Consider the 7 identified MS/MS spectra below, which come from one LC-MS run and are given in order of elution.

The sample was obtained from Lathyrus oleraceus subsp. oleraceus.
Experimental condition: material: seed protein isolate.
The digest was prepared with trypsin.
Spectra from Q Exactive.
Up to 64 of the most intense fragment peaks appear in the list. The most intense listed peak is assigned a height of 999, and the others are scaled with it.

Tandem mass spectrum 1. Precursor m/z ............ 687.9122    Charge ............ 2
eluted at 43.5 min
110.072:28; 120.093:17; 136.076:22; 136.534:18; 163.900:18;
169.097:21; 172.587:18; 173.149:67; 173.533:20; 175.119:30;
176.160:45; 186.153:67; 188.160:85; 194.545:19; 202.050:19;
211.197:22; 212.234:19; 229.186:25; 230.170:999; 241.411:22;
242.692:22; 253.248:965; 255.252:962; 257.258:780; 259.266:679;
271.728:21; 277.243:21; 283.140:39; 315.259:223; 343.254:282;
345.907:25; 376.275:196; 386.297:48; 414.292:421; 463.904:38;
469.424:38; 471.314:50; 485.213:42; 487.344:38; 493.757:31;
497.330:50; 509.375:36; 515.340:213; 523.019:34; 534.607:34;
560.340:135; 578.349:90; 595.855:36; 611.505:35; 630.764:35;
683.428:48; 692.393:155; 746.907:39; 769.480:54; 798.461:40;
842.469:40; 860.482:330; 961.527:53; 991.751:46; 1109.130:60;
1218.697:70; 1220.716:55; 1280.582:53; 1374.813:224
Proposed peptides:
#1 [+229.1629]-IATPANW[+15.9949]K[+229.1629] 90%
Peak labels:
whole tag 230.170
PAN internal 283.140
a1 315.259
b1 343.254
y1 376.275
a2 386.297
b2 414.292
PANW[+15.9949] internal 485.213
a3 487.344
b3-H2O 497.330
b3 515.340
y2-H2O 560.340
y2 578.349
b5 683.428
y3 692.393
y5 860.482
y6 961.527
p 1374.813

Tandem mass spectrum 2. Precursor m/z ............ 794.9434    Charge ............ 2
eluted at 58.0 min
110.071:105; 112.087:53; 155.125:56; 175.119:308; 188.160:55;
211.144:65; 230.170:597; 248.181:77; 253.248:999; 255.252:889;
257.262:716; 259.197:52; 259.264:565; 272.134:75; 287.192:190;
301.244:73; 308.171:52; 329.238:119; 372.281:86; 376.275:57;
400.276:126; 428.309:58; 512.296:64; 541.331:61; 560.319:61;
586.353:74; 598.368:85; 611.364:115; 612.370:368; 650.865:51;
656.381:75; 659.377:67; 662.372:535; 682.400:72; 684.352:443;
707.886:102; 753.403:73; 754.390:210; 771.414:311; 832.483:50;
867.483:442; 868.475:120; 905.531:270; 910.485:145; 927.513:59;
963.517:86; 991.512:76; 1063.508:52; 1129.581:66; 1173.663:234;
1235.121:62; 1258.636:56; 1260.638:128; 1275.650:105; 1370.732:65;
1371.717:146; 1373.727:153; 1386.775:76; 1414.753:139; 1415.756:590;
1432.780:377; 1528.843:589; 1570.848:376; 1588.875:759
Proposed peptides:
#1 [+229.1629]-GLFDLGHPLVNR and a sodium ion in place of a proton (+21.982 Da), position not fixed by the fragments 90%
Peak labels:
immonium H 110.071
immonium R-NH3 112.087
y1 175.119
whole tag 230.170
a1 259.197
y2-NH3 272.134
b1 287.192
a2 372.281
b2 400.276
y5 598.368
b10²⁺ 650.865
b4 684.352
b11²⁺ 707.886
y8 905.531
a7 963.517
b7 991.512
a11 1386.775
b11 1414.753
p 1588.875

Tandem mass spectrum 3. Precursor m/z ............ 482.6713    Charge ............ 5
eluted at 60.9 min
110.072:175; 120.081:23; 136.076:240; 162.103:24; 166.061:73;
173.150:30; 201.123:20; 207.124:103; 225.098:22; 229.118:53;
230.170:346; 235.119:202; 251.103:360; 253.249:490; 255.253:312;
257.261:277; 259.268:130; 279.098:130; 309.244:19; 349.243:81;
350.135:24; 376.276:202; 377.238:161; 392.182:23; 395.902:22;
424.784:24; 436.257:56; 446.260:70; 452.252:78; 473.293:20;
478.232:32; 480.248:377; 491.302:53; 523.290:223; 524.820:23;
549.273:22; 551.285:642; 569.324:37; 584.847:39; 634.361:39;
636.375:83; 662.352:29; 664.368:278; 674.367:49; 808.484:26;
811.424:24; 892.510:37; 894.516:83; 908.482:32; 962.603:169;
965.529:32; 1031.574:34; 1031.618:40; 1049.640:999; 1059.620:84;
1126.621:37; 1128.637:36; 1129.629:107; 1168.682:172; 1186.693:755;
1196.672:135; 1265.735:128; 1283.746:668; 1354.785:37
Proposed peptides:
#1 [+229.1629]-FCALIDYAPHSNK[+229.1629]DK[+229.1629] 90%
Peak labels:
immonium H 110.072
immonium F 120.081
immonium Y 136.076
ID-CO internal 201.123
PH-CO internal 207.124
HS internal 225.098
ID internal 229.118
whole tag 230.170
PH internal 235.119
DY-CO internal 251.103
DY internal 279.098
a1 349.243
DYA internal 350.135
y1 376.276
b1 377.238
IDY internal 392.182
y3²⁺ 424.784
a2 452.252
y2-H2O 473.293
b2 480.248
y2 491.302
a3 523.290
b3 551.285
y6-H2O²⁺ 584.847
a4 636.375
b4 664.368
SNK[+229.1629]D internal 674.367
PHSNK[+229.1629]D internal 908.482
y4 962.603
y5-H2O 1031.618
y5 1049.640
y6-H2O 1168.682
y6 1186.693
y7-H2O 1265.735
y7 1283.746
y8 1354.785

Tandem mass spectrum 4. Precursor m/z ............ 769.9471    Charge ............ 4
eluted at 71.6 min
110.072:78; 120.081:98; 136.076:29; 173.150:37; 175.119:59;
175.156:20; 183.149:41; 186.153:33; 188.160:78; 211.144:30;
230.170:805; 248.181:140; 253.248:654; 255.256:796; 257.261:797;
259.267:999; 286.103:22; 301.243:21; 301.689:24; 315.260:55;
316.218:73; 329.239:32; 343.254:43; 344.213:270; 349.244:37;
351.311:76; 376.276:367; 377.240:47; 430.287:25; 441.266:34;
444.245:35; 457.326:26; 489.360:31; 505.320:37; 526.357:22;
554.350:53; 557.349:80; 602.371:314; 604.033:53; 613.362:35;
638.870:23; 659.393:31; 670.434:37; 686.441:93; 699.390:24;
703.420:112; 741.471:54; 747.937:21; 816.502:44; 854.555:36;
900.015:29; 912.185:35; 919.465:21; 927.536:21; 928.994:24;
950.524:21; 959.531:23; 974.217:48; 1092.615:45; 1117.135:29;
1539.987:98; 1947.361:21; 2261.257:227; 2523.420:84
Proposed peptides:
#1 [+229.1629]-NPIYSN[+0.9840]K[+229.1629]FGK[+229.1629]FFEITPEK[+229.1629] 95%
Peak labels:
immonium F 120.081
immonium Y 136.076
whole tag 230.170
y3²⁺ 301.689
a1 316.218
b1 344.213
y1 376.276
b2 441.266
y2 505.320
a3 526.357
b3 554.350
y3 602.371
b10³⁺ 613.362
b7²⁺ 638.870
y4 703.420
y5 816.502
b6 919.465
y6-H2O 927.536
y7 1092.615
b13 2261.257
y15 2523.420

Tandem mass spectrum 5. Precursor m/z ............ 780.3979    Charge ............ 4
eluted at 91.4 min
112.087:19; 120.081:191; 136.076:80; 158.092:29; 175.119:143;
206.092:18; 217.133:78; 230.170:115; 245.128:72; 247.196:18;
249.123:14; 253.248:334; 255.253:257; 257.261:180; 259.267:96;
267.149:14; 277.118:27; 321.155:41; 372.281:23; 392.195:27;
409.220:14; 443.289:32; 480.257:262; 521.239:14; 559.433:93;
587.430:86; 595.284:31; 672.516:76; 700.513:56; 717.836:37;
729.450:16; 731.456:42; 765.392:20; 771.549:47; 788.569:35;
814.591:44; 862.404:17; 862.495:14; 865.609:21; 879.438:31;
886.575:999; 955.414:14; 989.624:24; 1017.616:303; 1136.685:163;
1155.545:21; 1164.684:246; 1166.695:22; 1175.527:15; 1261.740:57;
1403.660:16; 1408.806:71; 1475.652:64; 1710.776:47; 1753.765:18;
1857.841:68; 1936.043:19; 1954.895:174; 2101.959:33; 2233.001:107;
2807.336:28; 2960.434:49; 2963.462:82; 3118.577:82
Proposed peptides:
#1 [+229.1629]-K[+229.1629]IADMFPFFEGTVFENGIDAAYR + a sodium ion in place of a proton (+21.982 Da) (site open) 90%
Peak labels:
immonium R-NH3 112.087
immonium F 120.081
immonium Y 136.076
y1-NH3 158.092
y1 175.119
FP-CO internal 217.133
whole tag 230.170
FP internal 245.128
FE-CO internal 249.123
FE internal 277.118
y2-NH3 321.155
y3-NH3 392.195
y3 409.220
y4 480.257
a1 559.433
b1 587.430
y5 595.284
a2 672.516
b2 700.513
y7 765.392
b3 771.549
y8-NH3 862.404
y8 879.438
b4 886.575
a5 989.624
b5 1017.616
a6 1136.685
y10 1155.545
b6 1164.684
b7 1261.740
b8 1408.806
y15 1710.776
y16 1857.841
y17 1954.895
y18 2101.959
y19 2233.001
p 3118.577

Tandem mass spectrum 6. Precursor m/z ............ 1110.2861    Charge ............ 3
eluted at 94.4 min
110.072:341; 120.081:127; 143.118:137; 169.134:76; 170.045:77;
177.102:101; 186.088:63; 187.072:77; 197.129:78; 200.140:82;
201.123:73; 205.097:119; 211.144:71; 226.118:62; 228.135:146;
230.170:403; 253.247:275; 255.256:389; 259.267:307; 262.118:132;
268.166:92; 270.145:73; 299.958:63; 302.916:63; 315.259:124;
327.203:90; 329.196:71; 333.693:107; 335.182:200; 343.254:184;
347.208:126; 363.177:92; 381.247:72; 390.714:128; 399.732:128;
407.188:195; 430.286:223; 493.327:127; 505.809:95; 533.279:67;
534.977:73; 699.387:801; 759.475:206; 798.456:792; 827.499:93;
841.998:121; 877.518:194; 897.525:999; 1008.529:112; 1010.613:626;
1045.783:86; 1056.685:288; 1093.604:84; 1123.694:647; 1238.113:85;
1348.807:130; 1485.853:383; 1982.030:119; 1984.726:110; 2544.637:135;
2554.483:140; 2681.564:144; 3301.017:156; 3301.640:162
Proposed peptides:
#1 [+229.1629]-LSPGDVVIIPAGHPVAISASSNLNLVGFGINA 90%
Peak labels:
immonium H 110.072
immonium F 120.081
PV-CO internal 169.134
GF-CO internal 177.102
y2-H2O 186.088
y2-NH3 187.072
PV internal 197.129
NL-CO internal 200.140
IS internal 201.123
GF internal 205.097
IP internal 211.144
PAG internal 226.118
NL internal 228.135
whole tag 230.170
GFG internal 262.118
PVA internal 268.166
a1 315.259
NLV internal 327.203
b1 343.254
PAGH internal 363.177
PVAI internal 381.247
b2 430.286
b5 699.387
b6 798.456
b7 897.525
b8 1010.613
b9 1123.694
b12 1348.807
b13 1485.853

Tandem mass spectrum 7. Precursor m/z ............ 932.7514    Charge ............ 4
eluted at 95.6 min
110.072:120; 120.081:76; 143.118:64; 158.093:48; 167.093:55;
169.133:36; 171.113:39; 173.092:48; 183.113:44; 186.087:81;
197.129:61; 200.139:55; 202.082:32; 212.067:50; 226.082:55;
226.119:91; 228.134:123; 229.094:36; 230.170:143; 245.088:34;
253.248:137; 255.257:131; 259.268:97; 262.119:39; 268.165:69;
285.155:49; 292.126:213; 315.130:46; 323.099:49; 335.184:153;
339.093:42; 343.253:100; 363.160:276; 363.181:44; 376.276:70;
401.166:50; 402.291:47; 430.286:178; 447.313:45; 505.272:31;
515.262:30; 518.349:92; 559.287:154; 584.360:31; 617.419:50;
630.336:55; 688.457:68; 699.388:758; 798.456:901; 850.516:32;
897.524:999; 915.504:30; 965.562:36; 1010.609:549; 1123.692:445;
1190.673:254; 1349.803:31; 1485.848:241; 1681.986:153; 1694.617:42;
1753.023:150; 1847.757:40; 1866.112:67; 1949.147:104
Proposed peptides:
#1 [+229.1629]-LSPGDVVIIPAGHPVAITASSNLNLLAFGINAENN 90%
Peak labels:
immonium H 110.072
immonium F 120.081
VA-CO internal 143.118
NA-CO internal 158.093
PV-CO internal 169.133
VA internal 171.113
TA internal 173.092
NA internal 186.087
PV internal 197.129
NL-CO internal 200.139
SN internal 202.082
PAG internal 226.119
NL internal 228.134
y2-H2O 229.094
whole tag 230.170
PVA internal 268.165
GIN internal 285.155
NAE internal 315.130
b1 343.253
a2 402.291
b2 430.286
b4 584.360
b5 699.388
b6 798.456
b7 897.524
b8 1010.609
b9 1123.692
b15 1681.986
b16 1753.023
b17 1866.112
b18-H2O 1949.147